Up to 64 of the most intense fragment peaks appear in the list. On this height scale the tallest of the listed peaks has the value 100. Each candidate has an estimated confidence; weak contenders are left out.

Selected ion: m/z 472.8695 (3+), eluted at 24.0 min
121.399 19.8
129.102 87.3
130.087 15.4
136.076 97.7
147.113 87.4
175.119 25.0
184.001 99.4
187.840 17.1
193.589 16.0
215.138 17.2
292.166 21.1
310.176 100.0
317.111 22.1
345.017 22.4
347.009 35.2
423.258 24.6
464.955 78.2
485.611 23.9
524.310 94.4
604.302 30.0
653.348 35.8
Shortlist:
* M(ox)M(ox)HSNMETLYK: 60%
* M(ox)MHSNM(ox)ETLYK: 25%
* MM(ox)HSNM(ox)ETLYK: 15%
Taxon: Homo sapiens
Labelled peaks (best match):
y1 +K	147.113
y2 +Y	310.176
y3 +L	423.258
y4 +T	524.310
y5 +E	653.348
b5(2+)	317.111
y1-H2O	129.102
y1-NH3	130.087
y2-H2O	292.166
internal-TL	215.138
imm. Y	136.076

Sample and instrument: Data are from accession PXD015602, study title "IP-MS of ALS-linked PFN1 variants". Organism(s): Homo sapiens. The digest was prepared with trypsin. Recorded with HCD fragmentation (instrument: Q Exactive).